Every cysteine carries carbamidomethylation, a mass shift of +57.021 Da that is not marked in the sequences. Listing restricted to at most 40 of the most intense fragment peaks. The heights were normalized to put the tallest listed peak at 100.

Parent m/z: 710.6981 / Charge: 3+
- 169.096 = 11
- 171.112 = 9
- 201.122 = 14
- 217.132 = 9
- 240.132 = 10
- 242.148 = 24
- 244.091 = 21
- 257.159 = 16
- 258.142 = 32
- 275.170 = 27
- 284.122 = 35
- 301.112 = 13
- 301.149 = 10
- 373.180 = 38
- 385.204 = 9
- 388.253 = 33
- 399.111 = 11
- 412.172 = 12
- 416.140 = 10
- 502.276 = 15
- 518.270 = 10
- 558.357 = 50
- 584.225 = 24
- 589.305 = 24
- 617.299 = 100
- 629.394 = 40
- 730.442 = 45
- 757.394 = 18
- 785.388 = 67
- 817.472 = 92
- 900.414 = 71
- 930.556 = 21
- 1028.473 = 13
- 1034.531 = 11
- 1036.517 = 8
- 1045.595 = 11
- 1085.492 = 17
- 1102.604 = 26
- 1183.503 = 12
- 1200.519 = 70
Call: DTRPFPADQGDLSTAGLLQK
How sure: near certain, 99%
Modifications: none | Chemical formula: C92H148N26O32 | Theoretical neutral mass: 2129.0753 Da | Mass error: -1.3 ppm | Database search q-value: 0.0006 | Measured neutral mass: 2129.072 Da | Residues the ladder does not order: D1-R3, P4-F5, P6-A7, G16-L17, Q19-K20
Matched peaks:
169.096: int. PA
171.112: int. GL
201.122: int. LS
242.148: int. LQ
244.091: int. DQ
257.159: y2-H2O
258.142: y2-NH3
275.170: y2
284.122: int. PAD
301.112: int. DQG
373.180: b3
388.253: y3
416.140: int. DQGD
502.276: int. TRPF
558.357: y5
584.225: int. PADQGD
589.305: a5
617.299: b5
629.394: y6
730.442: y7
757.394: y15++
785.388: b7
817.472: y8
900.414: b8
930.556: y9
1028.473: b9
1085.492: b10
1102.604: y11
1183.503: b11-NH3
1200.519: b11

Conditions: The proteins had been digested by trypsin. The mass spectrometer was Q Exactive.